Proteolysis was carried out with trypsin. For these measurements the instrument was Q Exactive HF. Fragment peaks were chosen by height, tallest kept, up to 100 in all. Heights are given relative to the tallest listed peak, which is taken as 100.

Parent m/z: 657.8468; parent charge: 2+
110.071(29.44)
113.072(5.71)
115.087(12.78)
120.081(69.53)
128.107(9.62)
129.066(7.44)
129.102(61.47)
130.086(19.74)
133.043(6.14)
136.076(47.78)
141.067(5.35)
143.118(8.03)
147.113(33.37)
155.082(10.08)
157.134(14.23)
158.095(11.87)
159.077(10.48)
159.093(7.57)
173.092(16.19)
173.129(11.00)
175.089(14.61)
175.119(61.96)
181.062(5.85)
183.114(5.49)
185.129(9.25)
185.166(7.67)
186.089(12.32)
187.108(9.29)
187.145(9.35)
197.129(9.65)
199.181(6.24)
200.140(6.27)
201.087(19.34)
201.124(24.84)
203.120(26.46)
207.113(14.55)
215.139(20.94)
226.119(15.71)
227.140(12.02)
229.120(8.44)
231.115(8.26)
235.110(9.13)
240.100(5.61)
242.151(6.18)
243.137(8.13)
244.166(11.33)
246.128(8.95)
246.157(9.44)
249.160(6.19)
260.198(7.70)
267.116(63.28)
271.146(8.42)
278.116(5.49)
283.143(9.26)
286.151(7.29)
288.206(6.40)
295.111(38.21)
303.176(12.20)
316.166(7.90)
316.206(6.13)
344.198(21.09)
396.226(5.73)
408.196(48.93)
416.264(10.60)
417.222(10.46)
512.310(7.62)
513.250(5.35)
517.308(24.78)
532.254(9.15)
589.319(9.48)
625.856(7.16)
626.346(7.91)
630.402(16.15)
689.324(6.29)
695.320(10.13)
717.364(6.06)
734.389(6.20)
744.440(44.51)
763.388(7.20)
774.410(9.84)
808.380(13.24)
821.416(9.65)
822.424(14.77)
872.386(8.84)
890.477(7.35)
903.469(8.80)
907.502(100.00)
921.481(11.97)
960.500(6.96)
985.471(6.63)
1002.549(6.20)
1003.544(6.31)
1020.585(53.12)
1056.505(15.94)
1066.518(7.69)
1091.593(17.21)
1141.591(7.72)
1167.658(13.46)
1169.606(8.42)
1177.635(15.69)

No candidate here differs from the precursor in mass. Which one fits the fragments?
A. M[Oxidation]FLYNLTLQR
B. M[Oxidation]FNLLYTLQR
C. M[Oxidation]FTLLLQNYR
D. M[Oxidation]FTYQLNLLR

Candidate A, M[Oxidation]FLYNLTLQR. b and y ions that find a matching peak: 11 for A, 7 for B, 4 for C and 5 for D.

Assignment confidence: firm
What each peak is: immonium F (120.08) | immonium Y (136.08) | y1-17 (158.10) | y1 (175.12) | int(LT-28) (187.15) | int(LT-18) (197.13) | int(LT) (215.14) | b2-64 (231.12) | int(LQ) (242.15) | a2 (267.12) | int(YN) (278.12) | y2-17 (286.15) | b2 (295.11) | y2 (303.18) | b3-64 (344.20) | b3 (408.20) | y3 (416.26) | y4 (517.31) | y5 (630.40) | b6-64 (734.39) | y6 (744.44) | y7-17 (890.48) | y7 (907.50) | y8-17 (1003.54) | y8 (1020.59) | y9 (1167.66)